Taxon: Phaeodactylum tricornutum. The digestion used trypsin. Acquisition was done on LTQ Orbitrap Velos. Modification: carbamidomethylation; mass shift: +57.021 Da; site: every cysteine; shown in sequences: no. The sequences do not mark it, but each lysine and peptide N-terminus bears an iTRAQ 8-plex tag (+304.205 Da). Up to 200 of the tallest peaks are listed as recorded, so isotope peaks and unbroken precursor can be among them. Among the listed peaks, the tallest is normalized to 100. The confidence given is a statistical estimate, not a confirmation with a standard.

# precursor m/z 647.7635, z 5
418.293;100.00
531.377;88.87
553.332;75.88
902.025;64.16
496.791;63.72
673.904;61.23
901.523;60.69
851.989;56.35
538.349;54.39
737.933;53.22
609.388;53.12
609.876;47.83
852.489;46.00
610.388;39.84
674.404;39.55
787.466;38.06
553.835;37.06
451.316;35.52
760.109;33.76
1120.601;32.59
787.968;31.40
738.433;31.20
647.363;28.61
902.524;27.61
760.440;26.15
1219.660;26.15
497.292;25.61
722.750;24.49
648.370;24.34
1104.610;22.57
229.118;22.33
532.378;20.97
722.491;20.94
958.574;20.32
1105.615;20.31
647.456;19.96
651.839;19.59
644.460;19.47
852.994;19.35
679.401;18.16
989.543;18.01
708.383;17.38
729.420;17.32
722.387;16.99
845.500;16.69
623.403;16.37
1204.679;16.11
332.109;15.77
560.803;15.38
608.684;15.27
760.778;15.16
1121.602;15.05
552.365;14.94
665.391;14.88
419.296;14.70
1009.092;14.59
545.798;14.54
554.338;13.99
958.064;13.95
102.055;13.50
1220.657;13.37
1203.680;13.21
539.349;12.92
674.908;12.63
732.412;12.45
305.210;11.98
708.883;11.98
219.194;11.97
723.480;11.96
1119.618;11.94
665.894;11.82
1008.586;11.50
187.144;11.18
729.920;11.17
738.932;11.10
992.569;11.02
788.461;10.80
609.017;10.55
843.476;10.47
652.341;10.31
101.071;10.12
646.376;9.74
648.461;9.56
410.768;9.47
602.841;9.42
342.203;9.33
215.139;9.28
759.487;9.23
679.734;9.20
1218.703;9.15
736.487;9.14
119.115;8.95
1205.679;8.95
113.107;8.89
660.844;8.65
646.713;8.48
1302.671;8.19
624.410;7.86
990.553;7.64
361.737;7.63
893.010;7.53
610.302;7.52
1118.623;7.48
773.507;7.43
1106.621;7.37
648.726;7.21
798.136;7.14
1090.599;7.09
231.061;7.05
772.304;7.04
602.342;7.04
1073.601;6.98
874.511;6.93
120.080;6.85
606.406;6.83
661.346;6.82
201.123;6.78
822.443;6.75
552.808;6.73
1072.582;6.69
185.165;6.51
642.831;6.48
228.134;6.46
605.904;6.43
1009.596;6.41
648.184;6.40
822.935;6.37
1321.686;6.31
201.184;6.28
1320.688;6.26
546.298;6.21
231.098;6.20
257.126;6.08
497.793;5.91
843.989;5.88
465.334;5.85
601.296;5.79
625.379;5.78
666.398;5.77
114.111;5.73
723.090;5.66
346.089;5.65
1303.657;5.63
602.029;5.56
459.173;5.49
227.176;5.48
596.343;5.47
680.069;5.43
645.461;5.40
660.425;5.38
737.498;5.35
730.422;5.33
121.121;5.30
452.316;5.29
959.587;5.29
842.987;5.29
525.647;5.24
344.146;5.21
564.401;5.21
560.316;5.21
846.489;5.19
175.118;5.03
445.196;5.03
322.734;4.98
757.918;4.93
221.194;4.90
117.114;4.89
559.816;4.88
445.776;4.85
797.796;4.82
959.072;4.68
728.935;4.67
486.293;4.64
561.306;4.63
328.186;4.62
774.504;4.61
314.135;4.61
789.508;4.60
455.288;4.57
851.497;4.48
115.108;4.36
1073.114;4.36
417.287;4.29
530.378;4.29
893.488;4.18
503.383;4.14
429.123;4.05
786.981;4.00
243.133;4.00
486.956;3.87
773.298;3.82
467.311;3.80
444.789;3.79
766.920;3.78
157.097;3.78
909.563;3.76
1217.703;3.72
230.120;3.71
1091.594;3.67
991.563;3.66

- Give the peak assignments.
  y1 = 175.118 | y4^2 = 410.768 | y6 = 992.569 | y6^2 = 496.791 | y7^2 = 553.332 | y8^2 = 609.876 | y9^2 = 673.904 | y10^2 = 737.933 | y11^2 = 787.466 | y12^2 = 851.989 | y13^2 = 901.523 | y14^2 = 958.064 | y15^2 = 1008.586 | y16^2 = 1073.114 | b1 = 418.293 | b2 = 531.377 | b3 = 644.460 | b4 = 759.487 | b5 = 874.511 | b6 = 989.543 | b7 = 1090.599 | b9 = 1320.688 | y9-17^2 = 665.391 | y10-18^2 = 728.935 | y10-17^2 = 729.420 | y12-18^2 = 842.987 | y12-17^2 = 843.476 | y13-17^2 = 893.010 | b7-18 = 1072.582 | b9-18 = 1302.671 | b9-17 = 1303.657 | a2 = 503.383 | internal TI-28 = 187.144 | internal LD-28 = 201.123 | internal TI = 215.139 | internal IL = 227.176 | internal VQ = 228.134 | internal LD = 229.118 | internal DD = 231.061 | internal TE = 231.098 | internal VEV = 328.186 | internal DN(deam)T = 332.109 | internal ILD = 342.203 | internal LDD = 344.146 | internal DDN(deam) = 346.089 | internal LDDN(deam) = 459.173 | internal KV = 532.378 | imm. Q = 101.071 | imm. E = 102.055 | tag ion = 305.210 | tag reporter = 113.107 | tag reporter = 114.111 | tag reporter = 115.108 | tag reporter = 117.114 | tag reporter = 119.115 | tag reporter = 121.121 | internal LD 13C = 230.120 | b1 13C = 419.296 | y6^2 13C = 497.292 | y6^2 13C2 = 497.793 | y7^2 13C = 553.835 | y7^2 13C2 = 554.338 | b3 13C = 645.461 | y9-17^2 13C = 665.894 | y9-17^2 13C2 = 666.398 | y9^2 13C = 674.404 | y9^2 13C2 = 674.908 | y10-17^2 13C = 729.920 | y10-17^2 13C2 = 730.422 | y10^2 13C = 738.433 | y10^2 13C2 = 738.932 | y11^2 13C = 787.968 | y12^2 13C = 852.489 | y12^2 13C2 = 852.994 | y13^2 13C = 902.025 | y13^2 13C2 = 902.524 | y14^2 13C = 958.574 | y14^2 13C2 = 959.072 | b6 13C = 990.553 | b6 13C2 = 991.563 | y15^2 13C = 1009.092 | y15^2 13C2 = 1009.596 | b7 13C = 1091.594 | b9 13C = 1321.686

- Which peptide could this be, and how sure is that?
  IILDDN(deam)TETIVEVQQLLGDNKVR
Reliability: firm

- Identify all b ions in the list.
  b1, b2, b3, b4, b5, b6, b7 and b9.

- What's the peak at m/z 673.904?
  m/z: 673.904 | Ion: y9^2 | Description: the last 9 residues (QLLGDNKVR), charge 2+